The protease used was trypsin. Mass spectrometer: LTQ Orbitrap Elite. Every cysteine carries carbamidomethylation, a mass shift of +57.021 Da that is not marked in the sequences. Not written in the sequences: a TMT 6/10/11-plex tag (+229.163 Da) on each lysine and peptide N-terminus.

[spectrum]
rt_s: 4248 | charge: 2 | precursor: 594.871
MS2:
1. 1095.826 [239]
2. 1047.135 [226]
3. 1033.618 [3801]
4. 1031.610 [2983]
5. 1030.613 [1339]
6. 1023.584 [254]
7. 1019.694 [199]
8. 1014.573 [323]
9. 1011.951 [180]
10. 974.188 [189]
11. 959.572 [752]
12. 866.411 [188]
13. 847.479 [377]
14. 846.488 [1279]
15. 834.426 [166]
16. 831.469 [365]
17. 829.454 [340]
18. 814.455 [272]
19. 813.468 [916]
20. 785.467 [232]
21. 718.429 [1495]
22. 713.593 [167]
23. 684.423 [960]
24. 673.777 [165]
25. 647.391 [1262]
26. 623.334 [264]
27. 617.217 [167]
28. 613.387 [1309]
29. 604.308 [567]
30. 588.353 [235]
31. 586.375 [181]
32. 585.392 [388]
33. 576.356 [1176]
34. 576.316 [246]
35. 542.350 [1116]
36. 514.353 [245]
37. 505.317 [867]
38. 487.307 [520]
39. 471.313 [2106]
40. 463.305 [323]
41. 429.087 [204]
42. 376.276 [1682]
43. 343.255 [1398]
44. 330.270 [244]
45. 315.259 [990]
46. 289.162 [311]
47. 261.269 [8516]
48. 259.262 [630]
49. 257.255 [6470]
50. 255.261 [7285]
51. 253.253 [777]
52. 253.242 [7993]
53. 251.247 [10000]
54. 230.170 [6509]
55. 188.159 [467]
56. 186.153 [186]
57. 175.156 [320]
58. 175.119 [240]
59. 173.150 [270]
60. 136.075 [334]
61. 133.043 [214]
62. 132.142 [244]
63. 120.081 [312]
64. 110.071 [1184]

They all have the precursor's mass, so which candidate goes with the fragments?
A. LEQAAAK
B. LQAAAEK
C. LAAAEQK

The peptide is LQAAAEK (B). The matched b and y ions number 4 for A, 12 for B and 4 for C.

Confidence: 99%
Fragment ions:
376.276 → y1
505.317 → y2
576.356 → y3
647.391 → y4
718.429 → y5
846.488 → y6
343.255 → b1
471.313 → b2
542.350 → b3
613.387 → b4
684.423 → b5
813.468 → b6
487.307 → y2-H2O
829.454 → y6-NH3
315.259 → a1
514.353 → a3
585.392 → a4
785.467 → a6
230.170 → whole tag